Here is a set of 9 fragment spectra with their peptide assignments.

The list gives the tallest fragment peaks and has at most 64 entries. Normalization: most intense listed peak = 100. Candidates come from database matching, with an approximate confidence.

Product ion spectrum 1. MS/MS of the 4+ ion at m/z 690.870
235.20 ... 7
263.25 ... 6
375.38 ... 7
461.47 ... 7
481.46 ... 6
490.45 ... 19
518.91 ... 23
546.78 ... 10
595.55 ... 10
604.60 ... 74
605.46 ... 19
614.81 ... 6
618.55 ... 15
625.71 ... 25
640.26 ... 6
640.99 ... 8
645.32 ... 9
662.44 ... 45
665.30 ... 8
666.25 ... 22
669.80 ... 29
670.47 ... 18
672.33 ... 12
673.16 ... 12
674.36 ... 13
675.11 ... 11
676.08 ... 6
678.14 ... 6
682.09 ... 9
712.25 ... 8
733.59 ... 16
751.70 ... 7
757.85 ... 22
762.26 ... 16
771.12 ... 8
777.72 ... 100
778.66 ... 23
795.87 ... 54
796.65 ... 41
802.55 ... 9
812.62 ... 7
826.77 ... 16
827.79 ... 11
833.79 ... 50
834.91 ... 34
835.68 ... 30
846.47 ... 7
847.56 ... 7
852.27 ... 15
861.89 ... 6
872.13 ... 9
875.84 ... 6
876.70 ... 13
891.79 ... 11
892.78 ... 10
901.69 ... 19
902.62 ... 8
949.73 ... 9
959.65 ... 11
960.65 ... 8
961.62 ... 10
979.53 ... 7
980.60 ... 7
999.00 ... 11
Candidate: DFIDHLTHIDPIDGIVLIDKDSLR (99%)
Matched intensity: 44%
Precursor neutral mass: 2759.451 Da
Peak identities: 777.72 y14^2+ | 604.60 b10^2+ | 795.87 b14^2+ | 833.79 y22^3+ | 518.91 y14^3+ | 490.45 y4 | 901.69 b16^2+ | 733.59 y6 | 618.55 y5 | 852.27 b15^2+ | 674.36 y18^3+ | 959.65 y8 | 891.79 y16^2+ | 961.62 b8-H2O | 960.65 y8 isotope | 979.53 b8 | 375.38 y3 | 846.47 y7 | 235.20 a2 | 263.25 b2

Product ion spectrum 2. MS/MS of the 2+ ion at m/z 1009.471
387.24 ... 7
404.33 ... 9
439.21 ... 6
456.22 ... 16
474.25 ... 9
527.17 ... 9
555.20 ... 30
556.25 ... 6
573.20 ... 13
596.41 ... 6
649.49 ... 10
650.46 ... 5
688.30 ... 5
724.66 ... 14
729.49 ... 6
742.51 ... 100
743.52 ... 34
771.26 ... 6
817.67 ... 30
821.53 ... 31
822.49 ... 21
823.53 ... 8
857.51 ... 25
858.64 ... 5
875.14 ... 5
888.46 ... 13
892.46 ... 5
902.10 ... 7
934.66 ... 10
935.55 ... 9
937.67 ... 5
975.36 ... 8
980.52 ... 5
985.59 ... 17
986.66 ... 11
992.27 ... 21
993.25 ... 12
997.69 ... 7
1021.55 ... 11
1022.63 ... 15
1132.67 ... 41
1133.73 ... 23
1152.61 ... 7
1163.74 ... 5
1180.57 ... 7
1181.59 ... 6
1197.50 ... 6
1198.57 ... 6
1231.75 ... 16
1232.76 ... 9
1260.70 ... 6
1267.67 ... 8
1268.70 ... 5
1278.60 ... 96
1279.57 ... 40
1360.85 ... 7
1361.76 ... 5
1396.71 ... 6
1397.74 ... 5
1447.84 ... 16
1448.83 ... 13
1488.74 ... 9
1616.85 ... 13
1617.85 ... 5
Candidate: MSQYLENMSIGDFIDVR (90%)
Matched intensity: 14%
Precursor neutral mass: 2016.927 Da
Peak identities: 821.53 y7 | 822.49 y7 isotope | 1021.55 y9 | 934.66 y8 | 649.49 y5 | 1488.74 a13 | 1152.61 y10 | 1180.57 b10-NH3 | 1197.50 b10 | 1181.59 b10-NH3 isotope | 980.52 b8-NH3 | 650.46 y5 isotope

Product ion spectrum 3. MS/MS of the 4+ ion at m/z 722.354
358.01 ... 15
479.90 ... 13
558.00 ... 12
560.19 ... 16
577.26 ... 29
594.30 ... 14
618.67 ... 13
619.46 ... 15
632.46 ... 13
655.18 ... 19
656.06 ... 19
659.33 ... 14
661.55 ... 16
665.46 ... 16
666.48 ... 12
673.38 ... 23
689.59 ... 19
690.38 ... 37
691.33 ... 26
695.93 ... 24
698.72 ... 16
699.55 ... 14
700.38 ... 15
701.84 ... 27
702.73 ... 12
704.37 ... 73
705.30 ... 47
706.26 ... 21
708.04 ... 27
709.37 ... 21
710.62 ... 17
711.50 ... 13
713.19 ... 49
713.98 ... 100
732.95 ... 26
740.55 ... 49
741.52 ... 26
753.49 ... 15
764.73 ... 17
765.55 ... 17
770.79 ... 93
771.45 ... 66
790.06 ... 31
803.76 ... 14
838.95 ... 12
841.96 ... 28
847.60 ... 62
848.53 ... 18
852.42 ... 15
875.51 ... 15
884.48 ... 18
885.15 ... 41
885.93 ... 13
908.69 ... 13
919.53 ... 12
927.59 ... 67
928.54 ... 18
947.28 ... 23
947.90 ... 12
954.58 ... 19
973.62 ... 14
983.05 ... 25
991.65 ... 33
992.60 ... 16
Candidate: YAENVISQQC[Carbamidomethyl]DVTDTEQLKDVFRK (99%)
Matched intensity: 31%
Protein match: 15-hydroxyprostaglandin dehydrogenase [NAD(+)] (CGI_10022793, K1R7P1)
Precursor neutral mass: 2885.387 Da
Peak identities: 770.79 y19^3+ | 704.37 b12^2+ or y17^3+ | 927.59 y15^2+ or b16^2+ | 847.60 y14^2+ | 740.55 y12^2+ | 885.15 y22^3+ | 690.38 b6 | 991.65 y16^2+ or b17^2+ | 790.06 y13^2+ | 577.26 b5

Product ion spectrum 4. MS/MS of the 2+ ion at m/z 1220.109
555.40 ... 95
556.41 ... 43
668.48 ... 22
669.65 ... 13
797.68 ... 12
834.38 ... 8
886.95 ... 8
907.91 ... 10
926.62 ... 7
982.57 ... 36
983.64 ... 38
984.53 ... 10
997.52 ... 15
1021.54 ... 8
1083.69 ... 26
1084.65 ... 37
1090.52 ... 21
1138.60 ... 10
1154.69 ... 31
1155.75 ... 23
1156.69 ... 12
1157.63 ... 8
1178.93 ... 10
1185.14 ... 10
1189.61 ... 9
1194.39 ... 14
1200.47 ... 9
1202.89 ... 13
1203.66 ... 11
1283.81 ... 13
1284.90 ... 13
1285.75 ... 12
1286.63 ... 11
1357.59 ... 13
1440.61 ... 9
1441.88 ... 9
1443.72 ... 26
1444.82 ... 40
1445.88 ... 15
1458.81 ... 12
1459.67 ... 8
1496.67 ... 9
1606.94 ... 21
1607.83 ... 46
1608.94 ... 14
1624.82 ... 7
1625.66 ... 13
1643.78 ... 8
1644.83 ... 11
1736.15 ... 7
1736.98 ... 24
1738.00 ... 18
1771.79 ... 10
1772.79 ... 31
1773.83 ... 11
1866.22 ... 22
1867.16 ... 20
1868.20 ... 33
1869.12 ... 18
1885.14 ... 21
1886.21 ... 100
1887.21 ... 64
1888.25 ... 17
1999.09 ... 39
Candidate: LFGGSLEEYC[Carbamidomethyl]EATGQEIPLVVK (99%)
Matched intensity: 33%
Protein match: SLIT-ROBO Rho GTPase-activating protein 1 (CGI_10021472, K1Q0J3)
Precursor neutral mass: 2438.203 Da
Peak identities: 555.40 y5 | 556.41 y5 isotope | 982.57 y9 | 1154.69 y11 | 1443.72 y13 | 1083.69 y10 | 1155.75 y11 isotope | 668.48 y6 | 1606.94 y14 | 1090.52 y20^2+ | 1283.81 y12 | 1284.90 y12 isotope | 1625.66 b15-NH3 | 797.68 y7 | 1771.79 b16 | 1138.60 b10-H2O | 1496.67 b14-H2O | 1624.82 b15-H2O

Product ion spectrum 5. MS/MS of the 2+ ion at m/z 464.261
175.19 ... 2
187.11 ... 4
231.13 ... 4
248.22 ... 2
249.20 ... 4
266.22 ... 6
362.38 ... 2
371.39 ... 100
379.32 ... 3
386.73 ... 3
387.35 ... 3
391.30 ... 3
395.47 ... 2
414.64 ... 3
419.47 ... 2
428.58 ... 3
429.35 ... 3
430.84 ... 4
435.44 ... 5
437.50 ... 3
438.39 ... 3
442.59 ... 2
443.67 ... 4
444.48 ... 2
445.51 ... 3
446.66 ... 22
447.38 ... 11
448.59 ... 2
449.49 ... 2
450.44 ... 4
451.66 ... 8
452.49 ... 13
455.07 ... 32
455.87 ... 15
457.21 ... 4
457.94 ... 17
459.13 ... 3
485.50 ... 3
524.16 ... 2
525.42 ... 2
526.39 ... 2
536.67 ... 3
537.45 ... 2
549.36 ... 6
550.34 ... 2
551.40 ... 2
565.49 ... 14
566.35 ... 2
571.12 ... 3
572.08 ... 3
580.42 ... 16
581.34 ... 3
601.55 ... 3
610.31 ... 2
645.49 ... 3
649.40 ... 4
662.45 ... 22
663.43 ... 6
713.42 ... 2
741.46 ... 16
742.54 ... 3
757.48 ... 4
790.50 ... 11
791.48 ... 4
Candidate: HQIVQFR (95%)
Matched intensity: 22%
Precursor neutral mass: 926.507 Da
Peak identities: 455.07 precursor-H2O^2+ | 662.45 y5 | 790.50 y6 | 663.43 y5 isotope | 549.36 y4 | 266.22 b2 | 791.48 y6 isotope | 249.20 b2-NH3 | 379.32 b3 | 550.34 y4 isotope | 248.22 b2-H2O | 175.19 y1

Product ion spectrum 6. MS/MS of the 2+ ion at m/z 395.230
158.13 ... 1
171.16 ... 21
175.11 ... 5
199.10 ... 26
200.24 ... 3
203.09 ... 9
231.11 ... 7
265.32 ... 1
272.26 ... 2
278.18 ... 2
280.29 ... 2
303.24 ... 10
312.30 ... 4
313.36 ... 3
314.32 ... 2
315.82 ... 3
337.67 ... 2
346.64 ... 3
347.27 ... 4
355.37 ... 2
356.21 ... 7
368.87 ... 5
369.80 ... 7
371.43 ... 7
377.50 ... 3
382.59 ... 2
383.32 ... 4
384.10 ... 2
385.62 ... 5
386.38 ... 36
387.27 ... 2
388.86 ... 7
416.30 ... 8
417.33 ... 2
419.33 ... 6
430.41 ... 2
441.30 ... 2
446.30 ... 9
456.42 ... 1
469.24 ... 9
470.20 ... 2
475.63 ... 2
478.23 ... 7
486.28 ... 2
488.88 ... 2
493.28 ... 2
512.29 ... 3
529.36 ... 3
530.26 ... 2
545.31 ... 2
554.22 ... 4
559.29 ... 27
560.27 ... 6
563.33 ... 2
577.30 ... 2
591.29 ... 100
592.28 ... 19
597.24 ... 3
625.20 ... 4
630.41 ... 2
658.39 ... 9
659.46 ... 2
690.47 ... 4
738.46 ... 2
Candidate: VVLAEMK (95%)
Matched intensity: 50%
Precursor neutral mass: 788.445 Da
Peak identities: 591.29 y5 | 386.38 precursor-H2O^2+ | 199.10 b2 | 171.16 a2 | 592.28 y5 isotope | 478.23 y4 | 312.30 b3 | 690.47 y6 | 383.32 b4 | 512.29 b5 | 278.18 y2

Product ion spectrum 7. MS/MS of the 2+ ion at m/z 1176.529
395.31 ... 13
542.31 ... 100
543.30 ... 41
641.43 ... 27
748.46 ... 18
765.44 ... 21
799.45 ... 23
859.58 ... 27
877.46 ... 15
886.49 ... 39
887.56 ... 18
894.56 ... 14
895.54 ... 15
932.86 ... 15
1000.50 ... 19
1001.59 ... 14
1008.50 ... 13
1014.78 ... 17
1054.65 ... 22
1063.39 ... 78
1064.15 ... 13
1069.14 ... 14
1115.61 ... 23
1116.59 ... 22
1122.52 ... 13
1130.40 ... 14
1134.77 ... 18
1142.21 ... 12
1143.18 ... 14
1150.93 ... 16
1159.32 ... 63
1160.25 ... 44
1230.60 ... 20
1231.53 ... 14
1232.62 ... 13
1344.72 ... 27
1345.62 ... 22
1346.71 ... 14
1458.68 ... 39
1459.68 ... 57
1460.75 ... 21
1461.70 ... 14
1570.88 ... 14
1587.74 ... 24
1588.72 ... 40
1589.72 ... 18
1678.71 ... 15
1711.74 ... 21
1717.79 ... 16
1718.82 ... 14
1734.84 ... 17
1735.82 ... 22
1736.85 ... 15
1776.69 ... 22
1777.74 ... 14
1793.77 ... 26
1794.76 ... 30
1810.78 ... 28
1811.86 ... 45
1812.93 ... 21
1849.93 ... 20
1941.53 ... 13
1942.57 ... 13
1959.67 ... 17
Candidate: NLFENFENNDDNSSAVFTFK (99%)
Matched intensity: 53%
Protein match: Uncharacterized protein (CGI_10023968, K1QG73)
Precursor neutral mass: 2351.043 Da
Peak identities: 542.31 y4 | 1063.39 y18^2+ | 543.30 y4 isotope | 886.49 y8 | 1458.68 y13 | 1794.76 b16-NH3 isotope | 1810.78 b16 | 641.43 y5 | 1344.72 y12 | 1793.77 b16-NH3 | 1587.74 y14 | 799.45 y7 | 1115.61 y10 | 1345.62 y12 isotope | 1735.82 y15 isotope | 1711.74 b15 | 765.44 b6 | 1230.60 y11 | 1000.50 y9 | 748.46 b6-NH3 | 887.56 y8 isotope | 1734.84 y15 | 1717.79 y15-NH3 | 877.46 b7-NH3 | 1001.59 y9 isotope | 1231.53 y11 isotope | 1718.82 y15-NH3 isotope | 894.56 b7 | 1122.52 b9 | 395.31 y3 | 1008.50 b8

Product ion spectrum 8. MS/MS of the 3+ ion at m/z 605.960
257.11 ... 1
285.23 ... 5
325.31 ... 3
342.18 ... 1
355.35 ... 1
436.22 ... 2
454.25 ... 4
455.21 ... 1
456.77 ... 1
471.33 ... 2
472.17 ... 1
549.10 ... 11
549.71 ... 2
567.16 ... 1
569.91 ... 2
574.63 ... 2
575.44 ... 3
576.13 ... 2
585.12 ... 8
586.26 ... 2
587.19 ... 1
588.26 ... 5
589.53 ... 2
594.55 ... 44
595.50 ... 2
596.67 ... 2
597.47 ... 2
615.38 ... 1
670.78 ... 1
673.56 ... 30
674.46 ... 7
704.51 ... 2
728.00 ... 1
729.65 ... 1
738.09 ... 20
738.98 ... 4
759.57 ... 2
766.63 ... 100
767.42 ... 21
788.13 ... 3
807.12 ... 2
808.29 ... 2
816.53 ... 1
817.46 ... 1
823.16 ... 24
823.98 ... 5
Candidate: GNLGEMPSSGGDVFIHAK (90%)
Matched intensity: 60%
Precursor neutral mass: 1814.858 Da
Peak identities: 766.63 y15^2+ | 673.56 y13^2+ | 823.16 y16^2+ | 738.09 y14^2+ | 549.10 y16^3+ | 585.12 b6-NH3 | 285.23 b3 | 454.25 b5-NH3 | 597.47 y5-H2O | 586.26 b6-NH3 isotope | 455.21 b5-NH3 isotope

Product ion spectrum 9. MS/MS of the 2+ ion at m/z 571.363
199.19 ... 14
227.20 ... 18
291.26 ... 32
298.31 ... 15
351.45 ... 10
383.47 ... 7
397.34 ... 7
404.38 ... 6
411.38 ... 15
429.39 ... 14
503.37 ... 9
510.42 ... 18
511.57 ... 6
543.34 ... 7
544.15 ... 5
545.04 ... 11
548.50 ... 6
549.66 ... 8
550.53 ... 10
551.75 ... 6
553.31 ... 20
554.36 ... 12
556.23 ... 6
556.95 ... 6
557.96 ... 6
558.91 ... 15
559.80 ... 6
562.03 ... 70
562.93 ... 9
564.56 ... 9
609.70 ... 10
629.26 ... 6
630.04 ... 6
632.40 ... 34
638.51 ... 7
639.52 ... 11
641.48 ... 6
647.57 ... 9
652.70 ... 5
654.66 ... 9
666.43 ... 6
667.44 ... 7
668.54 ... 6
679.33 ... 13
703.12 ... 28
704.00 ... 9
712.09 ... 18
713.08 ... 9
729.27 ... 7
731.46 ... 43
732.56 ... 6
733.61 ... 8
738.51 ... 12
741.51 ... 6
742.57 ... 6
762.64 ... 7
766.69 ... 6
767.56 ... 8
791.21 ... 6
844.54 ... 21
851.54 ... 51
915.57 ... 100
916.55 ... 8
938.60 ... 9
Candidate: LIALVEVLSGK (99%)
Matched intensity: 57%
Precursor neutral mass: 1140.711 Da
Peak identities: 915.57 y9 | 562.03 precursor-H2O^2+ | 851.54 b8 | 731.46 y7 | 632.40 y6 | 291.26 y3 | 844.54 y8 | 227.20 b2 | 510.42 b5 | 411.38 b4 | 298.31 b3 | 199.19 a2 | 738.51 b7 | 639.52 b6 | 503.37 y5 | 938.60 b9 | 916.55 y9 isotope | 383.47 a4 | 732.56 y7 isotope | 404.38 y4 | 511.57 b5 isotope

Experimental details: The sample under study is from Magallana gigas. Proteolytic enzyme: trypsin. Fragment tolerance: 0.5 m/z.